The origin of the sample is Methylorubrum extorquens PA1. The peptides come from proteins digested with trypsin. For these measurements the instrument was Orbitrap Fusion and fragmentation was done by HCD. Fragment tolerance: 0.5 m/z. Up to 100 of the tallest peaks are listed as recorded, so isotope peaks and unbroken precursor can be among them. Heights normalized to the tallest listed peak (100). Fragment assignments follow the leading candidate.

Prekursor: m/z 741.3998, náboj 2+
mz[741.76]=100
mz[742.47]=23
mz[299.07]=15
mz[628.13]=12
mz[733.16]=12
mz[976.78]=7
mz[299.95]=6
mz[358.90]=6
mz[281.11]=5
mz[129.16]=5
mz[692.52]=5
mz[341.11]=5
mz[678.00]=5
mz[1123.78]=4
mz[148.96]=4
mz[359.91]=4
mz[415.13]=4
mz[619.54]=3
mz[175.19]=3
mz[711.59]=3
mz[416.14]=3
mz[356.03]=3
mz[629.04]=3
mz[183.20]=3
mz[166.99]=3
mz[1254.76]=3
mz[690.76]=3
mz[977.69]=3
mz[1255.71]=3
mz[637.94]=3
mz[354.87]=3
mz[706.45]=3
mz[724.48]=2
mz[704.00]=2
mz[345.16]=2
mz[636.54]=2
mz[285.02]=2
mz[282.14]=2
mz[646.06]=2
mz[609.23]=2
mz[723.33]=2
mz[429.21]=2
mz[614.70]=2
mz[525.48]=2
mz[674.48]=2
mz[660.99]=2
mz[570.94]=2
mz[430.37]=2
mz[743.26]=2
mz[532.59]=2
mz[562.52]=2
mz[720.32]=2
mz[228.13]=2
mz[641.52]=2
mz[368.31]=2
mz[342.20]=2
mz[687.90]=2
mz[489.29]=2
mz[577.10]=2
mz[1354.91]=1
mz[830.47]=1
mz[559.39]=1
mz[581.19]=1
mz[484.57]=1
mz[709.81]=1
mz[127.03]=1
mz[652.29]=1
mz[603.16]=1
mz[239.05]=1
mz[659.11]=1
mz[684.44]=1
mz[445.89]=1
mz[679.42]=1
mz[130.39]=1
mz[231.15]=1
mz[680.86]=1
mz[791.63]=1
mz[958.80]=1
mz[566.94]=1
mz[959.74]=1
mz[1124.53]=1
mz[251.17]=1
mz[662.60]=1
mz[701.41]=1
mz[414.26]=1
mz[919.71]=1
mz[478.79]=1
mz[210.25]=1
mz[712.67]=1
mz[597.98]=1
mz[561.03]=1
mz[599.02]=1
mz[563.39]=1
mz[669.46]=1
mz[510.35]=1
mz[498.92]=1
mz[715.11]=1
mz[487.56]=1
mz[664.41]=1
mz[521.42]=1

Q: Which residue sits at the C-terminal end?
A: It is arginine (R).

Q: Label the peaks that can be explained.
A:
175.19: y1 +R
619.54: y5
791.63: y7 +TA
919.71: y8 +Q
976.78: y9 +G
1123.78: y10 +F
562.52: y10 2+
1254.76: y11 +M
628.13: y11 2+
228.13: b2 +KV
210.25: b2-H2O
674.48: b6-NH3
977.69: y9 isotope
1255.71: y11 isotope

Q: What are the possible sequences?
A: KVMFGQTATNTKR
Reliability: firm

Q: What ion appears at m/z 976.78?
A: The peak at m/z 976.78 is assigned to y9, which represents the last 9 residues (GQTATNTKR), charge 1+.

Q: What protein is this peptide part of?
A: Glutathione S-transferase (TK0001_2610, A0A2N9APJ6), residues 223 to 235 (other genes whose proteins hold it: 2).

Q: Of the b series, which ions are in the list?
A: b2.